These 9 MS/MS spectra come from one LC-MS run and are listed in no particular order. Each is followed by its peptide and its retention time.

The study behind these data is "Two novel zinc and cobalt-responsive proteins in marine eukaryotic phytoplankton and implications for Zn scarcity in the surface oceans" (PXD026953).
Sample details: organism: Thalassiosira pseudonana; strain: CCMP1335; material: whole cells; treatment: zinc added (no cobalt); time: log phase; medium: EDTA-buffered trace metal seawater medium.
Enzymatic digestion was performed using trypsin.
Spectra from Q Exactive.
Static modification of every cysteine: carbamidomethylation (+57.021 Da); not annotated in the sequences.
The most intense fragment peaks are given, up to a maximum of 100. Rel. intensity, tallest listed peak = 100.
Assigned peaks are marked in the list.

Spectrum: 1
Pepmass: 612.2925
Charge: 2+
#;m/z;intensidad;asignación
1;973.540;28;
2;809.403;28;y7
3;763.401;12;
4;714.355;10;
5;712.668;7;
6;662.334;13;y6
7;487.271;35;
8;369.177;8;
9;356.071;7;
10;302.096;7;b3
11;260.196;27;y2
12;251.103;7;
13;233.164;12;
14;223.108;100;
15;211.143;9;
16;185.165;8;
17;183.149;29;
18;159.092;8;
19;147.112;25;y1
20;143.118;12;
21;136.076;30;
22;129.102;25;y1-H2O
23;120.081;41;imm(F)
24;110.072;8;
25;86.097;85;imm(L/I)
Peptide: EDGIFGDTELK (prob. 0.99)
RT: 116.3 min

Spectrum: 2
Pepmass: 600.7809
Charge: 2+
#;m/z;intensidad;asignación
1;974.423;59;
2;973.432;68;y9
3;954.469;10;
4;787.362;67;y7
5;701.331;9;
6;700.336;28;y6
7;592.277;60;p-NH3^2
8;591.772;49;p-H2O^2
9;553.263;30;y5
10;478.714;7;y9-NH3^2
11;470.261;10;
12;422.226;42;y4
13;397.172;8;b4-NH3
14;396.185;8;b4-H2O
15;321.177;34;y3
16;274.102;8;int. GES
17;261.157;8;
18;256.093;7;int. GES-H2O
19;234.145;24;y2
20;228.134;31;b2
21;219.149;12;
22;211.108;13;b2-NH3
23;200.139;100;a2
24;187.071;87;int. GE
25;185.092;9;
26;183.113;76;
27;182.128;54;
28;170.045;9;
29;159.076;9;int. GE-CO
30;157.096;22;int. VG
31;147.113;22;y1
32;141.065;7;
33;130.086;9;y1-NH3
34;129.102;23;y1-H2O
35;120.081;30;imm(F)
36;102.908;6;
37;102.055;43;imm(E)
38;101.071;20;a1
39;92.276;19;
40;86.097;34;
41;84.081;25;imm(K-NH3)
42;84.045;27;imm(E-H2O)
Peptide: QVGESFMTSSK (prob. 0.99)
RT: 73.0 min

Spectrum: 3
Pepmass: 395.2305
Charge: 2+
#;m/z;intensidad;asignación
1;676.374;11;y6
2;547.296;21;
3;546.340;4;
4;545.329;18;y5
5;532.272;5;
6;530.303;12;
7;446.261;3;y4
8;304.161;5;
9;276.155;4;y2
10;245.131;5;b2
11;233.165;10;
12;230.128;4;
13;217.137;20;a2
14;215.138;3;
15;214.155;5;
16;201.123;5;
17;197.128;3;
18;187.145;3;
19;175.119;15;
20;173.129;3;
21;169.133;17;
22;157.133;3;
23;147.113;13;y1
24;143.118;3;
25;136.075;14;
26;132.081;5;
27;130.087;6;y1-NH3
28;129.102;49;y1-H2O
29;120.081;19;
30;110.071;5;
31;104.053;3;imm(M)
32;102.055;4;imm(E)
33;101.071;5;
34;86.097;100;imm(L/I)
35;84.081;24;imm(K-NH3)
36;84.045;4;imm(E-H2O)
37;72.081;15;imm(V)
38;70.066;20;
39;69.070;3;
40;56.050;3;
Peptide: IMVGLEK (prob. 0.90) or LMVGLEK (prob. 0.05)
These differ only by I and L, which have the same mass.
RT: 76.3 min

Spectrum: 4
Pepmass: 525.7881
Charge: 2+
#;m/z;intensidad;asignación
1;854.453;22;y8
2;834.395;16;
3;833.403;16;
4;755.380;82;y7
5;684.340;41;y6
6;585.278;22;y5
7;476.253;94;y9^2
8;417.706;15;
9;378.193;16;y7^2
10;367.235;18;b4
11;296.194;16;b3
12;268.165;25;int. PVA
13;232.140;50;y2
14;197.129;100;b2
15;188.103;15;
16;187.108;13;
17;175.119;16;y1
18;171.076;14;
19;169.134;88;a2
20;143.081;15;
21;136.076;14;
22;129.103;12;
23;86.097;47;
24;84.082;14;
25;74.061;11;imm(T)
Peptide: VPVAVTHDGR (prob. 0.99)
RT: 38.6 min

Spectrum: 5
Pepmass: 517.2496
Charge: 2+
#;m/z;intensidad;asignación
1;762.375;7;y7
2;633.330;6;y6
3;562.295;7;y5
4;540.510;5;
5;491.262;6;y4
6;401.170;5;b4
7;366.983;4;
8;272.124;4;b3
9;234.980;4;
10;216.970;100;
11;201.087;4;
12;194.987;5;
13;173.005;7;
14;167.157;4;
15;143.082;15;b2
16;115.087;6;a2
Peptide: AAEEAATTNR (prob. 0.99)
RT: 14.6 min

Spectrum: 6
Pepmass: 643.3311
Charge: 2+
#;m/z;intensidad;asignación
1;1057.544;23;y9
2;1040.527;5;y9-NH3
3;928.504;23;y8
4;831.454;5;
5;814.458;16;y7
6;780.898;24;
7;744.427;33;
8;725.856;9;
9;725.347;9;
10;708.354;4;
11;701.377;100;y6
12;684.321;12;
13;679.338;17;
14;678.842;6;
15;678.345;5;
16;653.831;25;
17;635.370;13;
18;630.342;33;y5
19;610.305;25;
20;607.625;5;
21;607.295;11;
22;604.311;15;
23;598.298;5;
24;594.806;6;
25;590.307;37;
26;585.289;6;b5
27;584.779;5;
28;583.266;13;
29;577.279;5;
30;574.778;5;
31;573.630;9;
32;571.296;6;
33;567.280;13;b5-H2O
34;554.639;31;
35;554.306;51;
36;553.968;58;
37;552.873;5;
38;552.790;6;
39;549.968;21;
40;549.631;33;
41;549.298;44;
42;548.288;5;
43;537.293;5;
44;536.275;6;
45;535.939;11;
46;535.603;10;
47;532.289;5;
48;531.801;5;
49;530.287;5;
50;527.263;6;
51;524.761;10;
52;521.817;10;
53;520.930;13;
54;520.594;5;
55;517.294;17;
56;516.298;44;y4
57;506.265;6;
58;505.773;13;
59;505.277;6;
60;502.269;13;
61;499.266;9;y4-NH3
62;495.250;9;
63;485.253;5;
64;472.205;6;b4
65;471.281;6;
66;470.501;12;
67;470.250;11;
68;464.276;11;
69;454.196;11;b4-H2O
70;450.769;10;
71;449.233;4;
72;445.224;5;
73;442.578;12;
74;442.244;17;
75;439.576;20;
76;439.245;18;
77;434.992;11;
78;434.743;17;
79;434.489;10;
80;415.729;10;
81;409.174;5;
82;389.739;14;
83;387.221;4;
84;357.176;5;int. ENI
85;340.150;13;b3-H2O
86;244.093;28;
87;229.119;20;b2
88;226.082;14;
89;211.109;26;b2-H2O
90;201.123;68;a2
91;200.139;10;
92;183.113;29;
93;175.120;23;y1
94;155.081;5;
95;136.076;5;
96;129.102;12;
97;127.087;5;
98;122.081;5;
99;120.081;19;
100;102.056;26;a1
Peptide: EVENIANPIMR (prob. 0.99)
RT: 101.8 min

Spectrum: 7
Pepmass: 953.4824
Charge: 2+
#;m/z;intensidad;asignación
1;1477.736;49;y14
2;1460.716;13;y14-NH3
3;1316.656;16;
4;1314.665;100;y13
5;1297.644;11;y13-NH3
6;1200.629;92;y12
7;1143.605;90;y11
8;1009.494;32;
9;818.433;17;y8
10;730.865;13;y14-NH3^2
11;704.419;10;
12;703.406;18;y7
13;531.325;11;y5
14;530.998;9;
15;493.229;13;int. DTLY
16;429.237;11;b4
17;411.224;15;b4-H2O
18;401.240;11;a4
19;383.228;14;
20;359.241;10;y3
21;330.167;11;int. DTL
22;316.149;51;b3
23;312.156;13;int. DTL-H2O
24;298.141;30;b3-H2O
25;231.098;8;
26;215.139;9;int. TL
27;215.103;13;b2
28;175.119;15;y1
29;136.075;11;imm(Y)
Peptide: VDTLYNGPLDDATATAIR (prob. 0.99)
RT: 135.8 min

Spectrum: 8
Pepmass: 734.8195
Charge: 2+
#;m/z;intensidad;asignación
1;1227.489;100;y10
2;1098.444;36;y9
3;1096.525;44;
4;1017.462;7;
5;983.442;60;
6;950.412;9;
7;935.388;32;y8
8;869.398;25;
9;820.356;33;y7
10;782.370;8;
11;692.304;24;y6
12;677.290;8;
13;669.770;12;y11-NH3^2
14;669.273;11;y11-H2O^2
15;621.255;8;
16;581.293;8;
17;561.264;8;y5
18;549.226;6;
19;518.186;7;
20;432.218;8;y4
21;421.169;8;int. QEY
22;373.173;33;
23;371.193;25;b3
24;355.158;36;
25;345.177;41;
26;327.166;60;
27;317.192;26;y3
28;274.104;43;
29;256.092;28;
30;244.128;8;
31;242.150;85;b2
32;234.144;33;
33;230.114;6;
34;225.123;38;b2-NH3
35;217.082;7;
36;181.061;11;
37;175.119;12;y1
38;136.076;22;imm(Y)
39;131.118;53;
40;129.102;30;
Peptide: IQEYDQMEDAAR (prob. 0.99)
Probably co-isolated: ESGVINSSNFAESK (2+, m/z 734.85): b2 217.082, y2 234.144, b3 274.104, b4 373.173, y5 581.293, y7 782.370, y8 869.398, y9 983.442, y10 1096.525
RT: 75.7 min

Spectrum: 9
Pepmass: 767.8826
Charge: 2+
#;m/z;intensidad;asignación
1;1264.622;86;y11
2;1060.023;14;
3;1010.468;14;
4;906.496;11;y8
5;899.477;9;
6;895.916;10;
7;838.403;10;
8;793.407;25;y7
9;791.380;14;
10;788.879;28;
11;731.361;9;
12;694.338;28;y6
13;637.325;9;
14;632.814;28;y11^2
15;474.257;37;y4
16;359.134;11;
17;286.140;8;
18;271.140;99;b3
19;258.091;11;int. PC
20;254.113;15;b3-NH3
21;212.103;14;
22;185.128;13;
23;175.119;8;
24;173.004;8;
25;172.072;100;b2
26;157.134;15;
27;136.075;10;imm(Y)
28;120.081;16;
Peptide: NGVPCTIVGYPTEK (prob. 0.99)
RT: 100.3 min